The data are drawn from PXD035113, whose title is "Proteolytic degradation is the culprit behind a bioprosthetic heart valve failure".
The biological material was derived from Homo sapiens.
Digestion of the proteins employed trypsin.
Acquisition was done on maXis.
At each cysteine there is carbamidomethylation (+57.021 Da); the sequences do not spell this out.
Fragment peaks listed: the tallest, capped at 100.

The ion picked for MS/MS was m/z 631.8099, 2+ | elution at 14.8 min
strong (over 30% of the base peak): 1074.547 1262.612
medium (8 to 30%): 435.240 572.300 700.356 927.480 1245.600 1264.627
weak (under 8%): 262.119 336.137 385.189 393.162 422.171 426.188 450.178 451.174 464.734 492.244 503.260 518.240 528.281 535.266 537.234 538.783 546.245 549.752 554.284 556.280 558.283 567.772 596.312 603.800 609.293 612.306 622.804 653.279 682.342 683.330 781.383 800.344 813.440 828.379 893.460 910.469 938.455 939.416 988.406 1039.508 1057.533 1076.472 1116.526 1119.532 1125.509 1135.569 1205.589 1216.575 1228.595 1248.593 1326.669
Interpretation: GMFNIQHCKK
Assignment confidence: 0.99
Other candidates: none
PTMs: only the fixed ones
Monoisotopic mass: 1261.6060 Da
Precursor error: -0.6 ppm
Share of listed intensity explained: 72%
Bond coverage: 8 of 9
Observed mass: 1261.605 Da
Specificity: one end was not made by the enzyme
Stretches of unproven order: none
Labelled peaks:
internal FN 262.119
b3 336.137
internal HCK 426.188
y3 435.240
b4 450.178
internal FNIQ 503.260
b5-NH3 546.245
b9-H2O++ 549.752
y4-H2O 554.284
y4 572.300
precursor-H2O++ 622.804
y5-NH3 683.330
y5 700.356
y6 813.440
b7 828.379
y7 927.480
b8 988.406
y8-NH3 1057.533
y8 1074.547
y9 1205.589
precursor 1262.612